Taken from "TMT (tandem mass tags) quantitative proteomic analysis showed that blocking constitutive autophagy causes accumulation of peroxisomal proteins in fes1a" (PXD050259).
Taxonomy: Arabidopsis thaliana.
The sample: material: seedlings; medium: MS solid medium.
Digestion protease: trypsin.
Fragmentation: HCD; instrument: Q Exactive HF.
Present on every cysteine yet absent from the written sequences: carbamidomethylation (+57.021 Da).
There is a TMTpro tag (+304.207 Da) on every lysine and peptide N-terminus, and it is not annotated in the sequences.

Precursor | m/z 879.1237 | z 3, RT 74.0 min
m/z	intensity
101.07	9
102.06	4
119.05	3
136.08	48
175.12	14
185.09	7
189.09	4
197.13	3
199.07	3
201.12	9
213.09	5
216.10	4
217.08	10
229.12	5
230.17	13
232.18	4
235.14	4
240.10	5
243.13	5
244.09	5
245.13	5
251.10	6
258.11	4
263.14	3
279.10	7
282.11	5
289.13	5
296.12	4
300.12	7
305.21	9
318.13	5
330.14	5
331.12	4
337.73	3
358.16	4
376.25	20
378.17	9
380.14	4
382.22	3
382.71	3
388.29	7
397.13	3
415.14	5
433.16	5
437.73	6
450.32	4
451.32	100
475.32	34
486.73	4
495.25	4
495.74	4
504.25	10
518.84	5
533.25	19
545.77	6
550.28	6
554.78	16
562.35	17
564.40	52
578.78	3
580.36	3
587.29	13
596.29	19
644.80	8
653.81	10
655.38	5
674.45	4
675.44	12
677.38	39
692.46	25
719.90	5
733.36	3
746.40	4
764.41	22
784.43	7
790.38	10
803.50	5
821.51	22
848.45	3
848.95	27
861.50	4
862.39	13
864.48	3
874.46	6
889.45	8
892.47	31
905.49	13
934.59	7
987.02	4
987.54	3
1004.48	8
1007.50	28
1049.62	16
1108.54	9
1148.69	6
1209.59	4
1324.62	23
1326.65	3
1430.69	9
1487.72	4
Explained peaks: 451.32 y1 +K | 564.40 y2 +L | 692.46 y3 +Q | 821.51 y4 +E | 934.59 y5 +L | 1049.62 y6 +D | 1148.69 y7 +V | 376.25 b1 +A | 475.32 b2 +V | 562.35 b3 +S | 677.38 b4 +D | 764.41 b5 +S | 892.47 b6 +Q | 1007.50 b7 +D | 1108.54 b8 +T | 1209.59 b9 +T | 1324.62 b10 +D | 674.45 y3-H2O | 675.44 y3-NH3 | 803.50 y4-H2O | 746.40 b5-H2O | 874.46 b6-H2O | 189.09 internal-DT-CO | 199.07 internal-DT-H2O | 201.12 internal-DL-CO | 216.10 internal-SQ | 217.08 internal-DT | 229.12 internal-DL | 235.14 internal-YV-CO | 240.10 internal-EQ-H2O | 243.13 internal-LE | 244.09 internal-QD | 251.10 internal-DY-CO | 258.11 internal-EQ | 263.14 internal-YV | 279.10 internal-DY | 300.12 internal-DTT-H2O | 318.13 internal-DTT | 331.12 internal-DSQ | 358.16 internal-DLE | 378.17 internal-DYV | 380.14 internal-TDY | 433.16 internal-DTTD | 101.07 immonium Q | 102.06 immonium E | 136.08 immonium Y | 305.21 cleaved tag
Candidates:
#1 AVSDSQDTTDYVDLEQLK - confident
Modifications: only the fixed ones | Elemental formula: C101[13C]14H185N23[15N]4O42 | Monoisotopic mass: 2634.3522 Da | Precursor error: -1.1 ppm | Explained intensity: 64% | Cleavages seen: 17 of 17 | Observed mass: 2634.349 Da